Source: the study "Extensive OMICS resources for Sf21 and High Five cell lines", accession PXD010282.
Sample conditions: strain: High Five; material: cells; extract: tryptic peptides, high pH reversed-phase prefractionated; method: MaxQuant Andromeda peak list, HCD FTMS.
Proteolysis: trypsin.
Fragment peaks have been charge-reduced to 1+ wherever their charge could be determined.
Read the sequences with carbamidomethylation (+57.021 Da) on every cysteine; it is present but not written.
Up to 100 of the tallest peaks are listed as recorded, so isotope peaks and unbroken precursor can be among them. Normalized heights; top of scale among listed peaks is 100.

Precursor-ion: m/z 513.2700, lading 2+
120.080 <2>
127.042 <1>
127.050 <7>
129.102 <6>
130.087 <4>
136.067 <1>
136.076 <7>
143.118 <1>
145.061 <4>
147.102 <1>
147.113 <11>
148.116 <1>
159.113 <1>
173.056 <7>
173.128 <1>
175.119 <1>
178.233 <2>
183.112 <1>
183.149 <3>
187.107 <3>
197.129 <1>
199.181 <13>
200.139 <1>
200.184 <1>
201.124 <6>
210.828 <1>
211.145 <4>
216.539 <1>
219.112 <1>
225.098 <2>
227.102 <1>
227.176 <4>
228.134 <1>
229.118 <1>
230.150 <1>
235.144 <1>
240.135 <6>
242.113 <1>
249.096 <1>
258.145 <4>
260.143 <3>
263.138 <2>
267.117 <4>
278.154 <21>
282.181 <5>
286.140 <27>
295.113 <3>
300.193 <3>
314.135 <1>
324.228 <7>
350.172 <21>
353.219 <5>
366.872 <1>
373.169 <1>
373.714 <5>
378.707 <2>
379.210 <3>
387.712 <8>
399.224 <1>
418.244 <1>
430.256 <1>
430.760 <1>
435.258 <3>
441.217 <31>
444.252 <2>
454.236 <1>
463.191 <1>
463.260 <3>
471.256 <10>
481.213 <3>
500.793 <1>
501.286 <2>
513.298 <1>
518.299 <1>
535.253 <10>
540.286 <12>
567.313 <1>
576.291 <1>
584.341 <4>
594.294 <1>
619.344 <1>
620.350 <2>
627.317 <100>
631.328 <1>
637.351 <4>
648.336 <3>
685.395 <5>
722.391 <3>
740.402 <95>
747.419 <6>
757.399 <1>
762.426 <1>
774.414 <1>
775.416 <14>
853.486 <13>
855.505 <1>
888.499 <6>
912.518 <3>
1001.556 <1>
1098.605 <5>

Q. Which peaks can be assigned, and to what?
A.
147.113  y1 +K
278.154  y2 +M
441.217  y3 +Y
540.286  y4 +V
627.317  y5 +S
740.402  y6 +I
853.486  y7 +I
173.056  b2 +GD
286.140  b3 +I
399.224  b4 +I
129.102  y1-H2O
130.087  y1-NH3
260.143  y2-H2O
722.391  y6-H2O
418.244  y7-H2O^2
567.313  b6-H2O
145.061  a2
258.145  a3
159.113  int(SV-CO)
173.128  int(IS-CO)
183.112  int(IS-H2O)
187.107  int(SV)
199.181  int(II-CO)
201.124  int(IS)
227.176  int(II)
229.118  int(DI)
235.144  int(VY-CO)
263.138  int(VY)
267.117  int(YM-CO)
282.181  int(ISV-H2O)
295.113  int(YM)
300.193  int(ISV)
350.172  int(SVY)
481.213  int(SVYM)
136.076  immonium Y
148.116  y1+i
200.184  int(II-CO)+i

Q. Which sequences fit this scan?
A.
#1 GDIISVYMK (confidence 99%)

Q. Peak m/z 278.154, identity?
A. That peak, m/z 278.154, is y2: the last 2 residues (MK), charge 1+.

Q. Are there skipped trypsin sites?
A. No missed sites.